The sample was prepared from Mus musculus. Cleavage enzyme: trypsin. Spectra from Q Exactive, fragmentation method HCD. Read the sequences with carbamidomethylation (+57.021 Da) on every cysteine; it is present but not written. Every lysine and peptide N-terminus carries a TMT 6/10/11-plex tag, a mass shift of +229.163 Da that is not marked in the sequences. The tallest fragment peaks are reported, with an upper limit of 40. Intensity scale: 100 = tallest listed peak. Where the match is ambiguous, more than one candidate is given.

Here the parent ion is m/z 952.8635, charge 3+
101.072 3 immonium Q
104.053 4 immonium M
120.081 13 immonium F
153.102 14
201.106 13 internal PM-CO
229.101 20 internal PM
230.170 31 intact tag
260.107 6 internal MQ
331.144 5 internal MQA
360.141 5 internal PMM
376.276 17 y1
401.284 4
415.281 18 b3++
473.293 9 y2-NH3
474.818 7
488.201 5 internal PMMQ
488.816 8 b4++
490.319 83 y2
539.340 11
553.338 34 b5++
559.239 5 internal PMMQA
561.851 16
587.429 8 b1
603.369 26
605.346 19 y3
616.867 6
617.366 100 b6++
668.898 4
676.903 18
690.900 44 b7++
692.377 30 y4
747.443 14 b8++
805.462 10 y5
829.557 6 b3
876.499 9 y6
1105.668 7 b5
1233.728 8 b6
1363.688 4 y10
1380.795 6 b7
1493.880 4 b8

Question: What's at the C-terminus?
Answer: Lysine, symbol K.

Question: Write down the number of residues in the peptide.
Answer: 18 residues long.

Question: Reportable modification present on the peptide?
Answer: Yes, specifically deamidation on N16.

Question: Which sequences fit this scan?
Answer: KIEFEQFLPMMQAISN[Deamidated]NK 99%

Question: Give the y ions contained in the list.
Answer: y1, y2, y3, y4, y5, y6 and y10.

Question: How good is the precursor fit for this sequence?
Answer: m/z (calc) = 952.8584; error = +5.3 ppm.

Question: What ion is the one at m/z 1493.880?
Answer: The peak at m/z 1493.880 comes from b8, that is, the first 8 residues (KIEFEQFL), charge 1+.

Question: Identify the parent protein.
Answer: Myosin light chain 1/3, skeletal muscle isoform (Myl1, P05977), residues 101 to 118.